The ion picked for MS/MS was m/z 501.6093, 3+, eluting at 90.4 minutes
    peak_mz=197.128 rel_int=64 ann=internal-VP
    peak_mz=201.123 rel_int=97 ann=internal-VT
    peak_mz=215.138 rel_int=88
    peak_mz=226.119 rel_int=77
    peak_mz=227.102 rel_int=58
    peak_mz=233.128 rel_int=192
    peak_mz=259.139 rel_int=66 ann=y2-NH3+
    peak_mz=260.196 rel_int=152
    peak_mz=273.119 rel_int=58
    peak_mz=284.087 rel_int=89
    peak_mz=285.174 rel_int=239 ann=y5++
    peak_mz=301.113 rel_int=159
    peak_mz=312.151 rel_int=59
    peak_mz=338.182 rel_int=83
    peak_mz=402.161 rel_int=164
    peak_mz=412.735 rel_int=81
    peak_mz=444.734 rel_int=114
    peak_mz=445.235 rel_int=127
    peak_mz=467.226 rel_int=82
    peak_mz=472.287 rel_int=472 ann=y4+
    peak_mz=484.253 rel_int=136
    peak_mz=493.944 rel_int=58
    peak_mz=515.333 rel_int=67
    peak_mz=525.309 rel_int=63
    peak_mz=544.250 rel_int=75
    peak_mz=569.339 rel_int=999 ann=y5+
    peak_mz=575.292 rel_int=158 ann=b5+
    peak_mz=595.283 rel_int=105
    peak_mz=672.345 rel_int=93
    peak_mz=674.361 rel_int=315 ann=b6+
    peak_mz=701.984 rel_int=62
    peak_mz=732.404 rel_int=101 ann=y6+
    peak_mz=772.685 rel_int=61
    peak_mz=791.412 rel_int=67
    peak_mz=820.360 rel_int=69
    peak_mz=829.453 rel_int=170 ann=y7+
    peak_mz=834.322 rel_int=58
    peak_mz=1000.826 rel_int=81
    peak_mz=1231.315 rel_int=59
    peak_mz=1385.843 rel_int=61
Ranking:
* NFKGQVPYPPVTR (prob. 90%)
Molecular formula: C70H107N19O18; Calculated mass: 1501.8041 Da; Error: +1.3 ppm; Share of listed intensity explained: 50%; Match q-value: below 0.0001; Source protein: Bacteriochlorophyllide d C-20 methyltransferase (bchU, Q8KGE0); Species: Chlorobaculum tepidum

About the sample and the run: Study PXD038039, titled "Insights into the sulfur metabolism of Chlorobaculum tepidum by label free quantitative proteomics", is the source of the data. Species: Chlorobaculum tepidum TLS. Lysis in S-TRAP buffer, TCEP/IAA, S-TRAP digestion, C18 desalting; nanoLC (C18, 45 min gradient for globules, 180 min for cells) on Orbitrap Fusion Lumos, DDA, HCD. Recorded for this sample: material: whole cell lysate; time: 40 hours post incubation. Peptides were generated by digestion with trypsin. Fragmentation technique: HCD.